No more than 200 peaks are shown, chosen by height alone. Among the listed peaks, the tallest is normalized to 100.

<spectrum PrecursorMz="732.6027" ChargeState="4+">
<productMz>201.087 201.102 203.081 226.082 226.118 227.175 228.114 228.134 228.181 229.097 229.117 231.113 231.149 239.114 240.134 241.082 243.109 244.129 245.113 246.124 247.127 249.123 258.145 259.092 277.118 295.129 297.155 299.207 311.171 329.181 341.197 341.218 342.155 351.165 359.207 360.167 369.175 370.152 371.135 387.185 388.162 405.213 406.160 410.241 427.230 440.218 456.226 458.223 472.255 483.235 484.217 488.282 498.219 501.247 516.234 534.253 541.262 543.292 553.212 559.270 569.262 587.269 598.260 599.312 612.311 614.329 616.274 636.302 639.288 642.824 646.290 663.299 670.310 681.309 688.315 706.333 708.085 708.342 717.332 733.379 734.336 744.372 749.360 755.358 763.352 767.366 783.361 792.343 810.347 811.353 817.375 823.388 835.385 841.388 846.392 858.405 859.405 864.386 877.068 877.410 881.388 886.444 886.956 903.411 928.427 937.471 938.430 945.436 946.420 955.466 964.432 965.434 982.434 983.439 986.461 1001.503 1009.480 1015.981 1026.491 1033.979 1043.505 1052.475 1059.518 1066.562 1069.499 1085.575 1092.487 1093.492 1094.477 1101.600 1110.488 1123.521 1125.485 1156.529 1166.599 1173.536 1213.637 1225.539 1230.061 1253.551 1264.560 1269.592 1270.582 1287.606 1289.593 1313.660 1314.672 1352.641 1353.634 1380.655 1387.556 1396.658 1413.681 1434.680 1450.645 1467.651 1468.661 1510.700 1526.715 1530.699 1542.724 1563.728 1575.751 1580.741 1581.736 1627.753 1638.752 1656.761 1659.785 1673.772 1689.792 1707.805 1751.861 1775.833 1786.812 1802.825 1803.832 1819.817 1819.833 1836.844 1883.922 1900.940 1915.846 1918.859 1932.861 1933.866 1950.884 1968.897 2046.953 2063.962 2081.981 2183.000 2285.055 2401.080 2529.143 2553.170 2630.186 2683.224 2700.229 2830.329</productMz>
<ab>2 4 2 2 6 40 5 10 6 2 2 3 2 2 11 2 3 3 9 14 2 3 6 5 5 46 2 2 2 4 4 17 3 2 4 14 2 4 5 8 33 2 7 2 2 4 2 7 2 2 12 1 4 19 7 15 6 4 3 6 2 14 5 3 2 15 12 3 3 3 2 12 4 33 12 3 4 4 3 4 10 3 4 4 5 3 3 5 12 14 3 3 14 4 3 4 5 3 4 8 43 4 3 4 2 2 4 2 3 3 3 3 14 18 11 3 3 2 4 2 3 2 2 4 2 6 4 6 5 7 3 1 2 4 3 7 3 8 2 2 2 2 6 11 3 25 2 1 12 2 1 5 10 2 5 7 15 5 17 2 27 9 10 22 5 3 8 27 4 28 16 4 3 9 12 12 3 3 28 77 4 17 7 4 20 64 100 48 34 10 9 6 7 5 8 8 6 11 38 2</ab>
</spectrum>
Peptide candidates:
1) VKATAGDTHLGGEDFDNRLVNH(+57.02)FVEE [35%]
Observed mass: 2926.382 Da
Assigned peaks:
* 1933.866 = y16
* 2700.229 = y24
* 2046.953 = y17
* 1819.833 = y14
* 1313.660 = y10
* 2683.224 = y24-NH3
* 1575.751 = y12
* 877.410 = y23 3+ isotope
* 2285.055 = y19
* 1915.846 = y16-H2O
* 259.092 = y2-H2O
* 1026.491 = y8-NH3
* 877.068 = y23 3+
* 706.333 = y11-NH3 2+
* 299.207 = b3
* 1314.672 = y10 isotope
* 1352.641 = b14

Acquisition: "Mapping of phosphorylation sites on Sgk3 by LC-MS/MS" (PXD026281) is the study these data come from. Species: Homo sapiens. Sample conditions: strain: HEK 293T cells (expression host); material: purified recombinant Sgk3 protein; extract: GluC digest. Digestion enzyme: Glu-C. The data come from Q Exactive. Charge deconvolution was applied to those fragments whose charge was readable.